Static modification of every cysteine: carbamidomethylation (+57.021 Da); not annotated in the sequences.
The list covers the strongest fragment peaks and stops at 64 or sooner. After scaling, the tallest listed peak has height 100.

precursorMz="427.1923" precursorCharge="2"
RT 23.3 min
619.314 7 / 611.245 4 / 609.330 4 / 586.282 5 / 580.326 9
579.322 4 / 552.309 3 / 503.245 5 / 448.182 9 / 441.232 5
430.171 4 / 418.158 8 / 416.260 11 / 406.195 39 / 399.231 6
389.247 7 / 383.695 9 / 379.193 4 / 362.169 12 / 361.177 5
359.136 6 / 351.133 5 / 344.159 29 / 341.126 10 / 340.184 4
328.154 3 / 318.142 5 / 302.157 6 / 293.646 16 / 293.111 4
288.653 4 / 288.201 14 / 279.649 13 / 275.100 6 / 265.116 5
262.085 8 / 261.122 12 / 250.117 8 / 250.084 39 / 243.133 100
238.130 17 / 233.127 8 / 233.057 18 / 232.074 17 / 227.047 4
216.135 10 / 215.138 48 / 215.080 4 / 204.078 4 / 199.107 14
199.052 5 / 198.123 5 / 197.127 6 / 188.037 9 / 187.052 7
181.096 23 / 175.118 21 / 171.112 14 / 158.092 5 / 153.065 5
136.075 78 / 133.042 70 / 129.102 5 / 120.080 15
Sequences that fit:
- LEYPTCA (0.90)
PTMs: only the fixed ones
Calculated mass: 852.3688 Da
Precursor error: +1.5 ppm
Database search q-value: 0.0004
Residues the ladder does not order: L1-E2, C6-A7
Annotation: 243.133 (b2), 136.075 (Imm-Y), 133.042 (Imm-C(cam)), 215.138 (a2), 406.195 (b3), 250.084 (y2), 344.159 (int. YPT-18), 232.074 (y2-18), 362.169 (int. YPT), 341.126 (int. PTC-18), 448.182 (y4), 359.136 (int. PTC), 503.245 (b4), 586.282 (b5-18), 351.133 (y3), 611.245 (y5), 430.171 (y4-18)

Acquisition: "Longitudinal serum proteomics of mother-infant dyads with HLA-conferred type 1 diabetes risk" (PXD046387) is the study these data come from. The sample under study is from Homo sapiens. Conditions of this sample: material: serum; clinical group: HLA-conferred type 1 diabetes risk; time: time of delivery. Cleavage enzyme: trypsin. Setup: Q Exactive HF, HCD.